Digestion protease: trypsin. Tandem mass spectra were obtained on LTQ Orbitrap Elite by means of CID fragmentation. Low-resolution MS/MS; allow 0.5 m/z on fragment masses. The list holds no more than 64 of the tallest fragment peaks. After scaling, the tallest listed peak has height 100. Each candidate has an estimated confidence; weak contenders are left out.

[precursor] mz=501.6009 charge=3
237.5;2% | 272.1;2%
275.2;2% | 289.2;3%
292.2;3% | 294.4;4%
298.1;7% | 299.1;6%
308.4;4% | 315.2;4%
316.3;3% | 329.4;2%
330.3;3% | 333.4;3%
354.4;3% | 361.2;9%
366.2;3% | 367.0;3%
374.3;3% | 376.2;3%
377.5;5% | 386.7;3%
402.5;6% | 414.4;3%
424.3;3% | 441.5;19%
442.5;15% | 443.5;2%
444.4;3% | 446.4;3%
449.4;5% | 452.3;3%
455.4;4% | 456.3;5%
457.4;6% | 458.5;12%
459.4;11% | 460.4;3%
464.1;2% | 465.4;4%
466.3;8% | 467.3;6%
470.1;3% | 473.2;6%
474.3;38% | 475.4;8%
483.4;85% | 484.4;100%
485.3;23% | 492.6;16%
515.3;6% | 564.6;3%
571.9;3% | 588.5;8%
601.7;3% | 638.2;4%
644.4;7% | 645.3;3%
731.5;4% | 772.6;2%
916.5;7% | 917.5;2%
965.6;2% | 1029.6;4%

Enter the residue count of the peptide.
The peptide is 13 residues long.

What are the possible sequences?
1. DLM[+15.9949]VLE[+14.0157]QGIIEGR (prob. 90%)

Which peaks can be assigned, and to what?
- 361.2: y3
- 366.2: b6²⁺
- 376.2: b3
- 456.3: y4-H2O
- 458.5: y8²⁺
- 474.3: y4
- 588.5: b5
- 644.4: y6
- 645.3: y6 M+1
- 731.5: b6
- 772.6: y7
- 916.5: b8
- 917.5: b8 M+1
- 1029.6: b9

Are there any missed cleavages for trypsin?
No missed cleavages.